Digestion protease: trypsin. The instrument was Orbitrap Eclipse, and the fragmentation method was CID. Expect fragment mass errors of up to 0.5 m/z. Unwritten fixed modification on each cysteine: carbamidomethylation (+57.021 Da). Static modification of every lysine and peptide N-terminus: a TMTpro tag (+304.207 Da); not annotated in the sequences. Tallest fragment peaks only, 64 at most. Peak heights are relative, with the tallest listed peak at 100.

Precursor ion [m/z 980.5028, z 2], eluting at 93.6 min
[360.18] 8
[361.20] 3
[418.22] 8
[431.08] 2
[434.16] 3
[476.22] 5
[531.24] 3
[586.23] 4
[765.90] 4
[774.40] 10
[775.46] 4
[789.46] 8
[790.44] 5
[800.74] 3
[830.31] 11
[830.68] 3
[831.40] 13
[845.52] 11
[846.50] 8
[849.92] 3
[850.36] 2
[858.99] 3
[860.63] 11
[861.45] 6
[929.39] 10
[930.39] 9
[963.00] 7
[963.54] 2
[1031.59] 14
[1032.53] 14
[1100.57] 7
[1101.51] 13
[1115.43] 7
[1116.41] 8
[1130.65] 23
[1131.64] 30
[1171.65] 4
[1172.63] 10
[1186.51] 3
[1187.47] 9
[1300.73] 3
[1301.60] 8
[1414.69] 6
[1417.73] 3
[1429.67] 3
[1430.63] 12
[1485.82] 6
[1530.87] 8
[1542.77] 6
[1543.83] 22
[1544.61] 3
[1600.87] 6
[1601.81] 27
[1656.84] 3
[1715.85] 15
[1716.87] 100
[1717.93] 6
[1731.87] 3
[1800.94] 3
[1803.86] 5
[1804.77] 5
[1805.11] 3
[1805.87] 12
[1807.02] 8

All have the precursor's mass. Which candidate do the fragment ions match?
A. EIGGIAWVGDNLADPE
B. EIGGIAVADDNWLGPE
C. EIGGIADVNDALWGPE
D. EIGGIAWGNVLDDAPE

A
b and y ion matches: 14 for A, 8 for B, 6 for C and 11 for D.

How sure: 0.99
Fragment assignments: {"b8": 1130.65, "b14": 1715.85, "b7": 1031.59, "b6": 845.52, "y8": 830.31, "y9": 929.39, "b5": 774.40, "b6 isotope": 846.50, "y3": 360.18, "y10": 1115.43, "b13": 1600.87, "b3-H2O": 586.23, "b5 isotope": 775.46, "y11": 1186.51, "b1": 434.16, "y3 isotope": 361.20, "y4": 431.08}